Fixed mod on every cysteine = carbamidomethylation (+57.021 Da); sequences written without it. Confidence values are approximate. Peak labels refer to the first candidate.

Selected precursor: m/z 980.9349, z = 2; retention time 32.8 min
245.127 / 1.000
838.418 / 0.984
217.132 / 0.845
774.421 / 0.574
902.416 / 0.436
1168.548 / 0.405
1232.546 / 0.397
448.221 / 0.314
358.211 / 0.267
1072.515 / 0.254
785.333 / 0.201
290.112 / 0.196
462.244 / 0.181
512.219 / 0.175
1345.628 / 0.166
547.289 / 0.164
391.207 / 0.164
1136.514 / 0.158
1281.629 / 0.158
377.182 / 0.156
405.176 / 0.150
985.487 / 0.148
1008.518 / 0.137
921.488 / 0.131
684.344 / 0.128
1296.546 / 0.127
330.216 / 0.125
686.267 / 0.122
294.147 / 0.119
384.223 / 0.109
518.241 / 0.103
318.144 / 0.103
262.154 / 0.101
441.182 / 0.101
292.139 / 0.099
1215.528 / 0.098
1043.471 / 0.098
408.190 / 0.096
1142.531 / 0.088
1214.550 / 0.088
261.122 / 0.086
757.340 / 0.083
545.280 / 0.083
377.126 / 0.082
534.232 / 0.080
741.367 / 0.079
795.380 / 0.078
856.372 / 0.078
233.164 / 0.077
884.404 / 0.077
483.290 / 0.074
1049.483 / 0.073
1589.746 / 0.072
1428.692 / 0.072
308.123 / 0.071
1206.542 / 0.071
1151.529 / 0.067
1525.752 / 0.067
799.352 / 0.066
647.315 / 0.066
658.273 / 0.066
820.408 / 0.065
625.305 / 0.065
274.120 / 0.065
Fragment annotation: 290.112 [b3-18], 294.147 [y2], 308.123 [b3], 377.182 [a4], 405.176 [b4], 441.182 [y3], 448.221 [y4-64], 512.219 [y4], 534.232 [b5-18], 547.289 [y5-64], 647.315 [b6-18], 684.344 [y6-64], 741.367 [y7-64], 838.418 [y8-64], 902.416 [y8], 985.487 [y9-64], 1049.483 [y9], 1072.515 [y10-64], 1136.514 [y10], 1232.546 [y11-64], 1296.546 [y11], 1345.628 [y12-64], 1589.746 [y14-64]
Top hit: GSYPFICSFPGHVAM[Oxidation]M[Oxidation]K
Probability: 99%
Mods: oxidation on M15 and oxidation on M16; Theoretical neutral mass: 1959.8681 Da; Error: -6.6 ppm; Explained intensity: 41%; Cleavages seen: 9 of 16; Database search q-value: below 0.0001; Source protein: Blue (Type 1) copper domain protein (Fjoh_2412, A5FH82); Organism: Flavobacterium johnsoniae; Neutral mass: 1959.855 Da; Order not shown by the fragments: G1-Y3, F5-I6, P10-V13, M16-K17

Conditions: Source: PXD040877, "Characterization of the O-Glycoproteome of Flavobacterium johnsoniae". Sampled organism(s): Flavobacterium johnsoniae UW101. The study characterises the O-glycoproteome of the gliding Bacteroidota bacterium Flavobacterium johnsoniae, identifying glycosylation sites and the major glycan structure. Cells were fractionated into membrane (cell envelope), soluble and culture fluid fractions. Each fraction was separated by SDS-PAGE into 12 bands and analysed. Sample conditions: strain: UW101; material: soluble fraction; extract: SDS-PAGE gel bands, trypsin digest. Peptides were generated by digestion with trypsin. The experiment used Orbitrap Fusion Lumos as its mass spectrometer.